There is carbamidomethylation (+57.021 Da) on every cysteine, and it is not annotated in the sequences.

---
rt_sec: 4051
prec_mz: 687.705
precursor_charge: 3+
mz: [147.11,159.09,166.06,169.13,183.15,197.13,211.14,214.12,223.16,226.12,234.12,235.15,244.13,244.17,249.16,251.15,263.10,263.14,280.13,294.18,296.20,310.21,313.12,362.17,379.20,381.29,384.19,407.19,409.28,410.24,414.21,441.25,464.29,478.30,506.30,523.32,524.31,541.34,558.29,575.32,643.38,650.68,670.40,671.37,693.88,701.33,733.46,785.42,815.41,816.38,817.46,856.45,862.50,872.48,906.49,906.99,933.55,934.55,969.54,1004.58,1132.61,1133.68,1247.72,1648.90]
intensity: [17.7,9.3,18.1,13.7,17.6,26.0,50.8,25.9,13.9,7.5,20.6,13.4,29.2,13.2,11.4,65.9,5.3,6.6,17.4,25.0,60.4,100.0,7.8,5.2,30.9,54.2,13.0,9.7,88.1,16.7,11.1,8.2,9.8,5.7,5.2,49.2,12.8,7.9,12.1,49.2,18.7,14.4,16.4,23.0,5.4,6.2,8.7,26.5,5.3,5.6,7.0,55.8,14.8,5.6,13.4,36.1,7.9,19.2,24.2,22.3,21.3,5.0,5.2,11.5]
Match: LHYTEGIDKAAEGLVGIFK 99%
Modified residues: none
Backbone bonds with an ion: 11 of 18
Neutral mass: 2060.093 Da
Peak identities: y1 at 147.11, a2 at 223.16, b2 at 251.15, y2 at 294.18, b3 at 414.21, y4 at 464.29, b6 at 701.33, y7 at 733.46, y8 at 862.50, y9 at 933.55, y10 at 1004.58, y12 at 1247.72
Another precursor seems to contribute: SGVYIATGSVFFK, 2+, precursor 688.37. Ions: b3 at 244.13, b4 at 407.19, y3 at 441.25, y7 at 785.42, y8 at 856.45, y9 at 969.54

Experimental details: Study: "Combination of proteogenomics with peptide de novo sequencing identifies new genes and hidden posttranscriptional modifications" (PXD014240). The sample was prepared from Sordaria macrospora. The peptides come from proteins digested with trypsin.